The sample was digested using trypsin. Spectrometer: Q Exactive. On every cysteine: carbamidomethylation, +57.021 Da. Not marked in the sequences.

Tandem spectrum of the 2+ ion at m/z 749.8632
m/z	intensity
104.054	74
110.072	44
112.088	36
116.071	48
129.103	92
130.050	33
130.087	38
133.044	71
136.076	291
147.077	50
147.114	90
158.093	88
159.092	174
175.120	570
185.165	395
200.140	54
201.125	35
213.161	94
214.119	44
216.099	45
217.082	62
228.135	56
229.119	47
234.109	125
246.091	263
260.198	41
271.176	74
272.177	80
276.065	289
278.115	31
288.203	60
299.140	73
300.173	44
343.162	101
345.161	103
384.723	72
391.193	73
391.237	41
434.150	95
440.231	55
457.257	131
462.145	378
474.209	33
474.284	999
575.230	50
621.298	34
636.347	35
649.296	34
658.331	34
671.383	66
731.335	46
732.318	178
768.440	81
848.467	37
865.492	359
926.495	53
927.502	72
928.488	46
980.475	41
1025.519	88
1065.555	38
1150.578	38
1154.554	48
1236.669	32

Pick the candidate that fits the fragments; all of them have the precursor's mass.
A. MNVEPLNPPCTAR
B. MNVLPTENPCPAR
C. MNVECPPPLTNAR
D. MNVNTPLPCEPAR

C
Matched b and y ion counts: 6 for A, 4 for B, 10 for C and 4 for D.

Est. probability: 99%
Labelled peaks: 104.054 is imm(M), 112.088 is imm(R-NH3), 133.044 is imm(C(cam)), 158.093 is y(1)-NH3, 175.120 is y(1), 246.091 is b(2), 343.162 is NVE internal, 345.161 is b(3), 384.723 is y(7)++, 474.209 is b(4), 671.383 is y(6), 768.440 is y(7), 848.467 is y(8)-NH3, 865.492 is y(8), 1025.519 is y(9), 1154.554 is y(10)